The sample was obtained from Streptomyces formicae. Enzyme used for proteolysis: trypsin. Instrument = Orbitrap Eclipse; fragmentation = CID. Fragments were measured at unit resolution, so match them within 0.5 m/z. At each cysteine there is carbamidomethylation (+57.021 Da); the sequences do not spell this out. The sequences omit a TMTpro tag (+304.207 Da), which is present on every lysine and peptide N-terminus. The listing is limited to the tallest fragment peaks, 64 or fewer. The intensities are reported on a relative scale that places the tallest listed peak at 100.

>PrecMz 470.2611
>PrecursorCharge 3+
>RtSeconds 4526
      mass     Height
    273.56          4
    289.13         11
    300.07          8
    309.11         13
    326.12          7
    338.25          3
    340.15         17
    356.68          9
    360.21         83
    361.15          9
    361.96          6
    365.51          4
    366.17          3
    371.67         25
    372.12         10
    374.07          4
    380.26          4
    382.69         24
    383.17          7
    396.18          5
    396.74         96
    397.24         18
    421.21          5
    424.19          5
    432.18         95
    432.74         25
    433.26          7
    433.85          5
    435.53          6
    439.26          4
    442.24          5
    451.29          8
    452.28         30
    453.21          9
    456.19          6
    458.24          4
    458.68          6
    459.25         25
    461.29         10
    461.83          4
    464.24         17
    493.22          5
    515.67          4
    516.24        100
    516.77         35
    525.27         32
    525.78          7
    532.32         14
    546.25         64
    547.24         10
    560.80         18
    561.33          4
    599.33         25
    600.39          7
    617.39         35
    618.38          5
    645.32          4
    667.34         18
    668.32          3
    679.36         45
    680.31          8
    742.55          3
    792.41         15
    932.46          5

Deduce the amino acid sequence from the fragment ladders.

For the precursor at m/z 470.2611 in charge state 3+, the neutral mass is 1407.761 Da.

Beginning at water plus a proton (19.018), read the y ions from the C-terminus:
y2 289.13: +270.11 = a gap that could be N + R
y3 360.21: +71.08 = A
y4 459.25: +99.04 = V
y5 546.25: +87.00 = S
y6 617.39: +71.14 = A
The gap from the last y ion to the whole peptide (MH+) is 791.38, which corresponds to an unread stretch

Series: b; read from: N-terminus; start: a proton (1.007):
b2 493.22: +492.21 = a gap that could be G + M, or S + T, after taking off the terminal +304.21
b3 679.36: +186.14 = W
b4 792.41: +113.05 = L/I

That gives [492.21 Da]WLASVA[270.11 Da]; these steps do not settle the rest. Mass does not tell L from I, so L stands for either.

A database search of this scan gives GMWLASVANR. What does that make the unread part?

(tmtpro)-GM weighs 492.269, for the gap of 492.21.
NR weighs 270.144, for the gap of 270.11.
Whole peptide: calculated 1407.762 Da, measured 1407.761.

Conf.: firm
What each peak is: 273.56 -> y5++; 289.13 -> y2+; 309.11 -> y6++; 340.15 -> b3++; 356.68 -> y7-H2O++; 360.21 -> y3+; 361.15 -> y3+ isotope; 396.74 -> b4++; 432.18 -> b5++; 442.24 -> y4-NH3+; 458.68 -> y8++; 459.25 -> y4+; 464.24 -> p-H2O+++; 493.22 -> b2+; 516.24 -> b7-H2O++; 525.27 -> b7++; 546.25 -> y5+; 547.24 -> y5+ isotope; 560.80 -> b8++; 599.33 -> y6-H2O+; 600.39 -> y6-H2O+ isotope; 617.39 -> y6+; 618.38 -> y6+ isotope; 679.36 -> b3+; 680.31 -> b3+ isotope; 792.41 -> b4+; 932.46 -> b6-H2O+